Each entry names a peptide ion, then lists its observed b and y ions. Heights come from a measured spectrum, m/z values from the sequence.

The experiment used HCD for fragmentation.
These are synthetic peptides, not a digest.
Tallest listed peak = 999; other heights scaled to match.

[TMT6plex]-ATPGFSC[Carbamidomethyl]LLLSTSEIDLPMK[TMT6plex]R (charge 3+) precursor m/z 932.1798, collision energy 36
175.119	278	y1
301.207	462	b1
380.739	185	y4²⁺
402.255	703	b2
437.281	999	y5²⁺
532.377	55	y2
551.336	74	y7²⁺
556.329	333	b4
659.374	37	y9²⁺
703.398	407	b5
753.413	111	y11²⁺
760.470	481	y4
790.430	314	b6
809.955	111	y12²⁺
866.497	92	y13²⁺
873.554	870	y5
950.460	647	b7
988.581	351	y6
1063.544	537	b8
1101.665	185	y7
1176.628	333	b9
1197.142	55	y19²⁺
1230.708	130	y8
1289.713	130	b10
1310.710	74	b20²⁺
1317.740	222	y9
1418.787	185	y10
1505.819	370	y11
1618.904	148	y12
1731.988	55	y13

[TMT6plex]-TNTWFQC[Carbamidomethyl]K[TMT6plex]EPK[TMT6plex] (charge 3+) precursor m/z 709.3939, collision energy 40
331.218	180	b1
376.276	300	y1
445.261	180	b2
473.328	999	y2
480.318	40	y4²⁺
546.308	340	b3
560.333	100	y5²⁺
602.371	110	y3
624.363	80	y6²⁺
697.897	70	y7²⁺
732.388	280	b4
762.905	50	b8²⁺
790.937	70	y8²⁺
827.427	110	b9²⁺
879.456	170	b5
898.482	70	y10²⁺
1007.515	130	b6
1119.660	80	y5
1167.545	70	b7
1394.787	40	y7

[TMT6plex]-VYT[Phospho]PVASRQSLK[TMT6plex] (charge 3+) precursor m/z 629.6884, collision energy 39
329.239	290	b1
376.276	250	y1
430.779	20	y5²⁺
474.295	60	y6²⁺
489.360	90	y2
492.302	130	b2
509.814	110	y7²⁺
559.348	20	y8²⁺
607.875	999	y9²⁺
704.450	120	y4
869.437	10	b5
940.474	10	b6
1214.742	20	y9